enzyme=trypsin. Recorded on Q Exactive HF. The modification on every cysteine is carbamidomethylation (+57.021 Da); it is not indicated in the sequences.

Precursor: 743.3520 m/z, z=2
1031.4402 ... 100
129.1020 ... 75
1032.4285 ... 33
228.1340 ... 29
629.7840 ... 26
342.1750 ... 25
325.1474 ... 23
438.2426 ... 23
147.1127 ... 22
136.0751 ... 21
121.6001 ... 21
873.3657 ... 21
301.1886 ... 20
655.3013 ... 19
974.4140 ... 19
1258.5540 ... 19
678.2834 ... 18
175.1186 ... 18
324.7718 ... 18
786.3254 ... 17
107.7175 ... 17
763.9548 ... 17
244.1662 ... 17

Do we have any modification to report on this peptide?
None to report.

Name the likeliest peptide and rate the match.
LNGGLGTSMGCHGPK [high, 99%]

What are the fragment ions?
1031.4402 -> y10, 129.1020 -> y1-H2O, 228.1340 -> b2, 629.7840 -> y13²⁺, 342.1750 -> b4, 325.1474 -> b4-NH3, 438.2426 -> y4, 147.1127 -> y1, 873.3657 -> y8, 301.1886 -> y3, 655.3013 -> y6, 974.4140 -> y9, 1258.5540 -> y13, 678.2834 -> y14-NH3²⁺, 786.3254 -> y7, 244.1662 -> y2

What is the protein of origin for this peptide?
UTP--glucose-1-phosphate uridylyltransferase (100122586, A0A7M7GF71), residues 116 to 130.

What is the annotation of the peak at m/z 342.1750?
m/z 342.1750 corresponds to b4, i.e. the first 4 residues (LNGG), charge 1+.